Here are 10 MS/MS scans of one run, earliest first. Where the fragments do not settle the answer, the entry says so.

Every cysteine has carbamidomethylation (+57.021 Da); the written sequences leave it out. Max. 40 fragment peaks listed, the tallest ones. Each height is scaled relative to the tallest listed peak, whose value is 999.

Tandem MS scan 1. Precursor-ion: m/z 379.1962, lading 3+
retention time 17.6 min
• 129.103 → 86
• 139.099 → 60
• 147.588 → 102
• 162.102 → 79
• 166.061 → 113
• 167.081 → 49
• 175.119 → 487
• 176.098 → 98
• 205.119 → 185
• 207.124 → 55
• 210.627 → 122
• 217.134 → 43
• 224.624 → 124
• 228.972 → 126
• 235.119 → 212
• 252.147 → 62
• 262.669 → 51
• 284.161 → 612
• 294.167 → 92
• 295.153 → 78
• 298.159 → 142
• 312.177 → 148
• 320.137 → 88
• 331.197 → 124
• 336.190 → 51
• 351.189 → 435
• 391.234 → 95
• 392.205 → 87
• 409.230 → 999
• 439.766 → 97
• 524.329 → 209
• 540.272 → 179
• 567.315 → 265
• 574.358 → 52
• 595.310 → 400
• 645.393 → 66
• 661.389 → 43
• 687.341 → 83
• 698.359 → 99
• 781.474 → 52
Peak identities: y(1) +R at 175.119, y(2) +H at 312.177, y(3) +P at 409.230, y(3)++ at 205.119, y(4) +M at 540.272, y(5) +F at 687.341, b(2) +RH at 294.167, b(2)++ at 147.588, b(3) +G at 351.189, b(3)++ at 176.098, b(4)++ +P at 224.624, b(5) +F at 595.310, b(5)++ at 298.159, y(2)-NH3 at 295.153, y(3)-NH3 at 392.205, a(5) at 567.315, internal PH-CO at 207.124, internal PH at 235.119
Putative peptide: RHGPFMPHR isolated at M+1, secure

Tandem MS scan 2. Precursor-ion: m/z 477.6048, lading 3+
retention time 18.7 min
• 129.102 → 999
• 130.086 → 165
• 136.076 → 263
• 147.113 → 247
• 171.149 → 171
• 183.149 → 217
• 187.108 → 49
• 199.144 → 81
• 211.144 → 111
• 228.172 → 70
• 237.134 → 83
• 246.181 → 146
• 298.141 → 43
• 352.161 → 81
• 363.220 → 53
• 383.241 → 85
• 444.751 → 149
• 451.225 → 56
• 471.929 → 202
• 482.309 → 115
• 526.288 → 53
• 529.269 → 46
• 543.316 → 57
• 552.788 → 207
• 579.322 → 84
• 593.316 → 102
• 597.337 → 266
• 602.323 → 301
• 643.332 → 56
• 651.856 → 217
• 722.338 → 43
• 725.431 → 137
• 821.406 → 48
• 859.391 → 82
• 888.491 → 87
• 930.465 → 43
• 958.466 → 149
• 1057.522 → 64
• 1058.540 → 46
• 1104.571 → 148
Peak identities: y(1) +K at 147.113, y(2) +V at 246.181, y(3) +H at 383.241, y(4) +V at 482.309, y(5) +D at 597.337, y(6) +K at 725.431, y(6)++ at 363.220, y(7) +Y at 888.491, y(7)++ at 444.751, y(9) +SE at 1104.571, y(9)++ at 552.788, y(10)++ +V at 602.323, y(11)++ +V at 651.856, b(2) +KV at 228.172, b(5) +VSE at 543.316, b(10)++ at 593.316, y(1)-H2O at 129.102, y(1)-NH3 at 130.086, y(5)-H2O at 579.322, b(2)-NH3 at 211.144, b(5)-NH3 at 526.288, precursor-NH3+++ at 471.929, internal VV-CO at 171.149, internal VS at 187.108, internal VV at 199.144, internal VH at 237.134, internal DVH at 352.161, imm Y at 136.076
Putative peptide: KVVSEYKDVHVK, favoured

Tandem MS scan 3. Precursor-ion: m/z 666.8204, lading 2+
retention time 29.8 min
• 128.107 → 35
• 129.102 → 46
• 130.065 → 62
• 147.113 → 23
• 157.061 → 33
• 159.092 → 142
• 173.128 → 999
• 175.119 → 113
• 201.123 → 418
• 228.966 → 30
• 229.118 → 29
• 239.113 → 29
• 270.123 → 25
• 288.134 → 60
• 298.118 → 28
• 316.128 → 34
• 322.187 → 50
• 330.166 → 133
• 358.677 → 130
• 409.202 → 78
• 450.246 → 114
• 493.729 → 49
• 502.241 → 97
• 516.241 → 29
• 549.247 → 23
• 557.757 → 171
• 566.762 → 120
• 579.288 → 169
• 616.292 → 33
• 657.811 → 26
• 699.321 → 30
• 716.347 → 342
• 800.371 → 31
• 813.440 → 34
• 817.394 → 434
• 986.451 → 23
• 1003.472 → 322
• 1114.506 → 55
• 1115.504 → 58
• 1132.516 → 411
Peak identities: -
Putative peptide: unidentified

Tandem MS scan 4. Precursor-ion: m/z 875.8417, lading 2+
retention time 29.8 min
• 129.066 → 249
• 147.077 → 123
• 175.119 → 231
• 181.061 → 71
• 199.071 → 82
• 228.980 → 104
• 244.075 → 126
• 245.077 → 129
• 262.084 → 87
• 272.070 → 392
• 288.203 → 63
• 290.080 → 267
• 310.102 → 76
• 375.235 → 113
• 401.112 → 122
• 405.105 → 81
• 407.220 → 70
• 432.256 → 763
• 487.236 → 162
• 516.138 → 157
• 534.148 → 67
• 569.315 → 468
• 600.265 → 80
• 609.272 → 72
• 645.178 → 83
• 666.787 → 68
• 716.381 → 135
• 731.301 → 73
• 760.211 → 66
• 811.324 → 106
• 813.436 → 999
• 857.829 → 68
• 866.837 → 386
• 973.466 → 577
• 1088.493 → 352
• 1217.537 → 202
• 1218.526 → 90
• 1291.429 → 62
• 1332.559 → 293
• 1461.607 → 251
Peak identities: y(5) at 569.315, y(6) +F at 716.381, y(7) +P at 813.436, y(7)++ at 407.220, y(8) +C at 973.466, y(8)++ at 487.236, y(9) +D at 1088.493, y(10) +E at 1217.537, y(10)++ at 609.272, y(11) +D at 1332.559, y(11)++ at 666.787, y(12) +E at 1461.607, y(13)++ +C at 811.324, b(2) +EC at 290.080, y(10)-H2O++ at 600.265, b(2)-H2O at 272.070, b(3)-H2O at 401.112, b(6)-H2O at 760.211, precursor-H2O++ at 866.837, internal ED at 245.077
Putative peptide: ECEDEDCPFHGS[Formyl]LK, probable
Error: +4.5 ppm

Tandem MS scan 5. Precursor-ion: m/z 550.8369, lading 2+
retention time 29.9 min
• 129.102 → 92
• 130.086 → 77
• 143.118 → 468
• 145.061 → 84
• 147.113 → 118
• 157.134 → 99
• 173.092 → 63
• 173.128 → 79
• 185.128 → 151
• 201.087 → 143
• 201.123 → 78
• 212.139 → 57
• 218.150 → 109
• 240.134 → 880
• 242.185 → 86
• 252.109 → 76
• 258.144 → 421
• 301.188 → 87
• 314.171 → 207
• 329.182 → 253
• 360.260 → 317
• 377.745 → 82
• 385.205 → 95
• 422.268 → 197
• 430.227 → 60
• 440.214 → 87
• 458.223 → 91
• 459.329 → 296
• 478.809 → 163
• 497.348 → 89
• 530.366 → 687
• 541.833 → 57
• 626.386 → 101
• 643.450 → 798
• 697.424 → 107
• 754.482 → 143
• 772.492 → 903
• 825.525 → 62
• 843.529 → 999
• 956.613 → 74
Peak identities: -
Putative peptide: unidentified

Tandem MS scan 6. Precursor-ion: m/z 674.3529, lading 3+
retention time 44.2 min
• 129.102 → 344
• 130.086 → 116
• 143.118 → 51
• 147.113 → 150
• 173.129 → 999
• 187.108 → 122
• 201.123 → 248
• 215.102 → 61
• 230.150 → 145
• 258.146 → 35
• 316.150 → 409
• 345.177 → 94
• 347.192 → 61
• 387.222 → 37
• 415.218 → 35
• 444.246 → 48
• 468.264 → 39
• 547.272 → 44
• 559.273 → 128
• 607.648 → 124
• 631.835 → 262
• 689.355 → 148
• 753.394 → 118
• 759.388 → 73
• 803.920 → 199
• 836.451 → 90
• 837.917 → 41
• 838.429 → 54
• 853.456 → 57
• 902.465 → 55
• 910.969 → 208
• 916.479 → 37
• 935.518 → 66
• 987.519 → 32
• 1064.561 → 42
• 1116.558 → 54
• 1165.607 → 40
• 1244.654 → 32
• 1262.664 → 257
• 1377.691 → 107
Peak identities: y(1) +K at 147.113, y(3) +AE at 347.192, y(5) +AE at 547.272, y(7) +FK[Methyl] at 836.451, y(8) +V at 935.518, y(8)++ at 468.264, y(9) +E at 1064.561, y(10) +T at 1165.607, y(11) +P at 1262.664, y(11)++ at 631.835, y(12) +D at 1377.691, y(12)++ at 689.355, y(13)++ +K at 753.394, y(14)++ +T at 803.920, y(15)++ +V at 853.456, y(16)++ +D at 910.969, y(16)+++ at 607.648, b(2) +SI at 201.123, b(3) +D at 316.150, b(4) +V at 415.218, b(7) +TKD at 759.388, y(1)-H2O at 129.102, y(1)-NH3 at 130.086, y(2)-H2O at 258.146, y(11)-H2O at 1244.654, b(8)-H2O at 838.429, a(2) at 173.129, a(4) at 387.222, internal DV-CO at 187.108, internal DV at 215.102, internal TK at 230.150, internal TKD at 345.177, internal DVTK at 444.246
Putative peptide: SIDVTKDPTEVFK[Methyl]AEAEK, probable
Error: +0.2 ppm

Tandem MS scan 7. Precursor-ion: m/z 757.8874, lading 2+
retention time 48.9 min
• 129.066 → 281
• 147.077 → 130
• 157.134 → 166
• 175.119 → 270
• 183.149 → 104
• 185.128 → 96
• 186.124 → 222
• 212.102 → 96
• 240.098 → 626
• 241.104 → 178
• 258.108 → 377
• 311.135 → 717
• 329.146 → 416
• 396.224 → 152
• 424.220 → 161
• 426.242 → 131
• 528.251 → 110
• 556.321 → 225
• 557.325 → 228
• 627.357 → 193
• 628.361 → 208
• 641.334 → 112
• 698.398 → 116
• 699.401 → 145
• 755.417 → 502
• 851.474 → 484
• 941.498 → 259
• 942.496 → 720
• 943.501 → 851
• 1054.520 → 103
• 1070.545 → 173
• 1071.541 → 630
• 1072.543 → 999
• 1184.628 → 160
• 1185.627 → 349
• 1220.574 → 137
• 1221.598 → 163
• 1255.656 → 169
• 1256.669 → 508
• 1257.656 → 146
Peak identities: y(1) +R at 175.119, y(5) at 556.321, y(6) +A at 627.357, y(7) +A at 698.398, y(8) +G at 755.417, y(9) +W at 941.498, y(10) +E at 1070.545, b(2) +EQ at 258.108, b(3) +A at 329.146, b(2)-H2O at 240.098, b(3)-H2O at 311.135, b(4)-H2O at 424.220, y(5) iso1 at 557.325, y(6) iso1 at 628.361, y(7) iso1 at 699.401, y(9) iso1 at 942.496, y(9) iso2 at 943.501, y(10) iso1 at 1071.541, y(10) iso2 at 1072.543
Putative peptide: EQAIEWGAAGPNLR isolated at M+3, secure

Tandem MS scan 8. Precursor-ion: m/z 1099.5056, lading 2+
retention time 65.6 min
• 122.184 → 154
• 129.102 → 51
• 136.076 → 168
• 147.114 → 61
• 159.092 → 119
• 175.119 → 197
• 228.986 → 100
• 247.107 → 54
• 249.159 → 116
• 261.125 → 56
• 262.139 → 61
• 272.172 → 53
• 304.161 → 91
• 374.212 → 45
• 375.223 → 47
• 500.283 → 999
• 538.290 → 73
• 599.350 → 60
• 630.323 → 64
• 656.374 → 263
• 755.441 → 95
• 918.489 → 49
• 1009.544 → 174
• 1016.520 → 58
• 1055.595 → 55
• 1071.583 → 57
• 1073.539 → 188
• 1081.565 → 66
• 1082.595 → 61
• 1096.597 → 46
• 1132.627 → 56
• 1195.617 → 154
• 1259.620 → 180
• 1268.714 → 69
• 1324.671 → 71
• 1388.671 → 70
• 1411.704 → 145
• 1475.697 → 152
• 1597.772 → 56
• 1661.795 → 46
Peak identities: y(1) +R at 175.119, y(2) +E at 304.161, y(4) +PV at 500.283, y(5) +V at 599.350, y(6) +G at 656.374, y(7) +V at 755.441, y(9) +NM[Oxidation] at 1016.520, y(10) +G at 1073.539, y(11) +W at 1259.620, y(12) +E at 1388.671, y(13) +S at 1475.697, y(10)-CH4SO at 1009.544, y(11)-CH4SO at 1195.617, y(12)-CH4SO at 1324.671, y(13)-CH4SO at 1411.704, y(14)-CH4SO at 1597.772, a(2) at 249.159, imm Y at 136.076, imm W at 159.092
Putative peptide: LYDGSWSEWGNM[Oxidation]VGVPVER isolated at M+1, secure

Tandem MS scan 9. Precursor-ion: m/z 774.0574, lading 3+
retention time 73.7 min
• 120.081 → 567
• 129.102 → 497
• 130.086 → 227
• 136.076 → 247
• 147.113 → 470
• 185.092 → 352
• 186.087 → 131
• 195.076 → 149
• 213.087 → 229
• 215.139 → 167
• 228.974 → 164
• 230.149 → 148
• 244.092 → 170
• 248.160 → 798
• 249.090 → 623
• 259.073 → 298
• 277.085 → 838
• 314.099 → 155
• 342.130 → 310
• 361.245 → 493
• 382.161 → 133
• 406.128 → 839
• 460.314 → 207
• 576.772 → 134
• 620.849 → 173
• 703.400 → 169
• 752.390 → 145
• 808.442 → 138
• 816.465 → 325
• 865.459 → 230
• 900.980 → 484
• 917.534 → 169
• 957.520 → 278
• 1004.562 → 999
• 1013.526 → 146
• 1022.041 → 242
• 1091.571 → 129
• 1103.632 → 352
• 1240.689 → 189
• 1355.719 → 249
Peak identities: y(1) +K at 147.113, y(2) +T at 248.160, y(3) +L at 361.245, y(4) +V at 460.314, y(6) +NE at 703.400, y(8) +TL at 917.534, y(9) +S at 1004.562, y(10) +V at 1103.632, y(11) +H at 1240.689, y(11)++ at 620.849, y(12) +D at 1355.719, y(14)++ +FL at 808.442, y(15)++ +N at 865.459, y(16)++ +A at 900.980, y(17)++ +L at 957.520, y(18)++ +E at 1022.041, b(2) +M[Oxidation]E at 277.085, b(3) +E at 406.128, y(1)-H2O at 129.102, y(1)-NH3 at 130.086, y(2)-H2O at 230.149, y(18)-NH3++ at 1013.526, b(2)-CH4SO at 213.087, b(2)-H2O at 259.073, b(3)-CH4SO at 342.130, a(2) at 249.090, precursor-CH4SO+++ at 752.390, internal AN at 186.087, internal TL at 215.139, internal NE at 244.092, imm F at 120.081
Putative peptide: M[Oxidation]EELANFLDHVSTLNEVLTK isolated at M+1, secure

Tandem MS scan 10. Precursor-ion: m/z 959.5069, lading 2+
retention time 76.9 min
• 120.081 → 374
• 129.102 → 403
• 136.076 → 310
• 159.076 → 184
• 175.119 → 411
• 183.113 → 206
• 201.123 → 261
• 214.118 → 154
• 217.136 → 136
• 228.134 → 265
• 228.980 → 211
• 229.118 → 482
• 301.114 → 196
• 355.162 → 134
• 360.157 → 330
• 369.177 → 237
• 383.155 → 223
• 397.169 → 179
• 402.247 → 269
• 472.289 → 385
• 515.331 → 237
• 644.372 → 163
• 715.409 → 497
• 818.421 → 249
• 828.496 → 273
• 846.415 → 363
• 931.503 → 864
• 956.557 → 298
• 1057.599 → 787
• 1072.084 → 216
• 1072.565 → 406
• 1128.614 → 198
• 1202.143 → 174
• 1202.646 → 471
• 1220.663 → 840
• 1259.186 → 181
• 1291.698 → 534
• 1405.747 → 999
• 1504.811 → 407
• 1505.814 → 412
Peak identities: y(1) +R at 175.119, y(3) +LN at 402.247, y(4) +I at 515.331, y(5) +E at 644.372, y(6) +A at 715.409, y(7) +I at 828.496, y(8) +Q at 956.557, y(9) +T at 1057.599, y(10) +Y at 1220.663, y(11) +A at 1291.698, y(12) +N at 1405.747, y(13) +V at 1504.811, b(2) +LN[Deamidated] at 229.118, y(10)-H2O at 1202.646, b(4)-NH3 at 397.169, a(2) at 201.123, internal VN at 214.118, internal LN at 228.134, internal N[Deamidated]NA at 301.114, imm Y at 136.076, y(13) iso1 at 1505.814
Putative peptide: LN[Deamidated]NAVNAYTQIAEILNR, probable or LNN[Deamidated]AVNAYTQIAEILNR, outside chance
Error: +1.9 ppm

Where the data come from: Experimental condition: organism: Metallosphaera javensis; material: whole cells; treatment: none (host monoculture). Peptides were produced with trypsin as the protease. Fragmentation: HCD; instrument: Orbitrap Exploris 480.